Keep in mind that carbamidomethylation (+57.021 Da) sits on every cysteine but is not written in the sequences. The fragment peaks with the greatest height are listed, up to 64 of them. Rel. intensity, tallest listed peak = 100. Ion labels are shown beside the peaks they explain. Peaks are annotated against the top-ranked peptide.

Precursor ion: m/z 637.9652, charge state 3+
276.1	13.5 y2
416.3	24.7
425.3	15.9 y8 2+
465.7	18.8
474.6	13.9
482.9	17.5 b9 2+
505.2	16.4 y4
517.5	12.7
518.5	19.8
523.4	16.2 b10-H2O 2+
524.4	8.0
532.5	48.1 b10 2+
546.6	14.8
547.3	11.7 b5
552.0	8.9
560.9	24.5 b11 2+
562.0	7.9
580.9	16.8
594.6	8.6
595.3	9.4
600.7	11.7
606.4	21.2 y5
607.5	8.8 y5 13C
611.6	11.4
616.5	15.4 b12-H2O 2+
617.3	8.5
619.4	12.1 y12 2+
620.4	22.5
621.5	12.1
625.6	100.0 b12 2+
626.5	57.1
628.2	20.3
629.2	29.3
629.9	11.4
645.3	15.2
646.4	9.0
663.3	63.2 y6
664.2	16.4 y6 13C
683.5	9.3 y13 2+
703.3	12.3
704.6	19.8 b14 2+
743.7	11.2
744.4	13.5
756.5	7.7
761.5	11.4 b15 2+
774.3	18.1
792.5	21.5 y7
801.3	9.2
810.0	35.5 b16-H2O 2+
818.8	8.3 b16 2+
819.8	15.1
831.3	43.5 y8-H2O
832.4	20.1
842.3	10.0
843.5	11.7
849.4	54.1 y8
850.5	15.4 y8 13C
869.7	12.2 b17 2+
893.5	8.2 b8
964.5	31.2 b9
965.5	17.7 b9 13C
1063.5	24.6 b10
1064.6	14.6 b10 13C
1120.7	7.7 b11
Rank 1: SGSEWKFAAVGEGTNDTR (confidence 99%)
Mods: none
Elemental formula: C81H122N24O30
Calculated monoisotopic mass: 1910.8759 Da
Precursor mass error: -1.1 ppm
Bond coverage: 12 of 17
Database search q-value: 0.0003
Protein: Stress response protein SCP2 (yceC, P81100)
Position in protein: 173-190
Order not fixed by the main ion series: S1-W5, F7-A8

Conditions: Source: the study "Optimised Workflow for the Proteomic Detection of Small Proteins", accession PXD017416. The sample is from Bacillus subtilis subsp. subtilis str. 168. The sample: strain: 168 trp+; material: cells (intracellular proteins); extract: Arg-C digest; method: LTQ Orbitrap Elite, CID. Fragmentation | CID. MS2 resolution: low (0.5 m/z tolerance).